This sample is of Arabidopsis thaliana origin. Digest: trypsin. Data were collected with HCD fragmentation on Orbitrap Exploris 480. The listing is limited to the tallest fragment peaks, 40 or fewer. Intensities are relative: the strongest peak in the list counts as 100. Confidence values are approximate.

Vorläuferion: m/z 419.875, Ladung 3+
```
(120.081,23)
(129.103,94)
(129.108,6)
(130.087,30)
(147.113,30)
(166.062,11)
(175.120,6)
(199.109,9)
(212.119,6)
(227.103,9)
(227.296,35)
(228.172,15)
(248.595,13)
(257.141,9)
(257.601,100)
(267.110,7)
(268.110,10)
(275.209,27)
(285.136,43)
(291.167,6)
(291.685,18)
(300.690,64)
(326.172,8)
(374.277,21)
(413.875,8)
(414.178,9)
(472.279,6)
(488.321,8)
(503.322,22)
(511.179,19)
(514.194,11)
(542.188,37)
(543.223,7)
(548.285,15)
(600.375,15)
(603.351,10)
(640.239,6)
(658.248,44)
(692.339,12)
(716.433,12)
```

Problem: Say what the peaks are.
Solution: 120.081 (F immonium), 129.103 (y1-H2O), 130.087 (y1-NH3), 147.113 (y1), 199.109 (int(PE-CO)), 227.103 (int(PE)), 228.172 (int(VK)), 257.141 (a2), 267.110 (int(HE)), 275.209 (y2), 285.136 (b2), 291.685 (y5-H2O²⁺), 300.690 (y5²⁺), 326.172 (int(PEV)), 374.277 (y3), 413.875 (precursor-H2O³⁺), 414.178 (b3), 503.322 (y4), 511.179 (int(HEED)), 543.223 (b4), 600.375 (y5), 640.239 (b5-H2O), 658.248 (b5)

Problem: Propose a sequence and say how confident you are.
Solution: FHEEDPEVKK [99%]

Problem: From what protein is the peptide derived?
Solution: 1-aminocyclopropane-1-carboxylate oxidase homolog 12 (At5g59540, Q9LTH7), residues 115 to 124; it is shared, with other genes numbering 10.

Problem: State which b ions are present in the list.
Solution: b2, b3, b4 and b5.